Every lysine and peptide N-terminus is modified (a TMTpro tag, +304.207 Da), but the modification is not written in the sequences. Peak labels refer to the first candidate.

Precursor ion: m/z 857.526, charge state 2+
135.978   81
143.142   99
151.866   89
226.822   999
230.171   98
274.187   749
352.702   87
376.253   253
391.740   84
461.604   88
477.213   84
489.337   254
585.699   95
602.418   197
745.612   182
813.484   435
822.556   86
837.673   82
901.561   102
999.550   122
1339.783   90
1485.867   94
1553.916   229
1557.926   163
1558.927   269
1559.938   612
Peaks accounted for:
y2 +VR	274.187
y7	813.484
y9 +AD	999.550
b1 +A	376.253
b2 +L	489.337
b3 +L	602.418
b6 +IAD	901.561
Candidate sequences:
1) ALLIADTPIIDVR - very high, 99%
PTMs: only the fixed ones | Chemical formula: C72[13C]7H137N17[15N]2O22 | Share of listed intensity explained: 37% | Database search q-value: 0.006 | Precursor neutral mass: 1713.037 Da

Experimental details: The protease used was trypsin. Instrument: Orbitrap Fusion Lumos.